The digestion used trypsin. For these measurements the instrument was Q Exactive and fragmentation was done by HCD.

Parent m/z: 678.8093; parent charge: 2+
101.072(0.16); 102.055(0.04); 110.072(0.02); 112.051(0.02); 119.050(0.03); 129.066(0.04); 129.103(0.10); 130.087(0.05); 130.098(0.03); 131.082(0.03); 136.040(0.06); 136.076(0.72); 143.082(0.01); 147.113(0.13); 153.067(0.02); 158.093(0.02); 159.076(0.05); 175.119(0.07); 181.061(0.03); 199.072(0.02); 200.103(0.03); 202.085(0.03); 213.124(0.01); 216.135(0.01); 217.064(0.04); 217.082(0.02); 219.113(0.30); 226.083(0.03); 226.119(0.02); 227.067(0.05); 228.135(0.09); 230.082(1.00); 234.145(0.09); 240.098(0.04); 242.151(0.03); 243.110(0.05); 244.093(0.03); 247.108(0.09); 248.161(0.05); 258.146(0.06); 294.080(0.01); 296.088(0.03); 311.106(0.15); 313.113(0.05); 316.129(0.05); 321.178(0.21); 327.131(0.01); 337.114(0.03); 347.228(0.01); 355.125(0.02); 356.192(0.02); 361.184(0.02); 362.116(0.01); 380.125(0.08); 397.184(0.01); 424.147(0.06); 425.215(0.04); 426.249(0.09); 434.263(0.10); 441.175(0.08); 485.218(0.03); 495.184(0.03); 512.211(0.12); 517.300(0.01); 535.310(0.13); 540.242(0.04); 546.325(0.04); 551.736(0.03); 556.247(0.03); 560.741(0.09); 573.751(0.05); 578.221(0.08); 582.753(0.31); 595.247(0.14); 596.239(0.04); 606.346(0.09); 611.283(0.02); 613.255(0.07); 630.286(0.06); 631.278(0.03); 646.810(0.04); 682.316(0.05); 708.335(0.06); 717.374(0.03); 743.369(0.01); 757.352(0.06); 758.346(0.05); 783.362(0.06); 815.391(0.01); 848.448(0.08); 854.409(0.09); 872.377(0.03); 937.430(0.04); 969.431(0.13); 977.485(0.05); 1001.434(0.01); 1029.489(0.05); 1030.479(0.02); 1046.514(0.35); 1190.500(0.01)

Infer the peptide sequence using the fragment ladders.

For precursor m/z 678.8093 and charge 2+: neutral mass 1355.604 Da.

We read the y series from the C-terminus, starting from water plus a proton (19.018):
y1 175.119: +156.101 = R
y3 425.215: +250.096 = a gap consistent with C + F, or S + Y
y4 540.242: +115.027 = D
y5 611.283: +71.041 = A
y6 682.316: +71.033 = A
y7 783.362: +101.046 = T
y8 854.409: +71.047 = A
y9 1001.434: +147.025 = M(+15.99)
Taking the last y ion from MH+ leaves 355.18 = a gap that this step does not resolve

b ladder, read from the N-terminal end, beginning with a proton (1.007):
b2 228.135: +227.128 = a gap consistent with A + R, or L/I + N, or Q + V
b3 356.192: +128.057 = Q

From these steps alone: (227.128 Da)QM(ox)ATAAD(250.096 Da)R.

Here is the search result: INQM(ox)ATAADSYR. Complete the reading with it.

The gap of 227.128 is IN, calculated 227.127.
The gap of 250.096 is SY, calculated 250.095.
Its calculated mass is 1355.614 Da, and the precursor gives 1355.604.

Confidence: 90%
Interpreted peaks: {"Imm-Q": 101.07, "Imm-Y": 136.08, "y1-NH3": 158.09, "y1": 175.12, "b2": 228.14, "b3": 356.19, "y3": 425.22, "b4-H2O": 485.22, "y4": 540.24, "y5": 611.28, "y6": 682.32, "y7": 783.36, "y8": 854.41, "y9": 1001.43}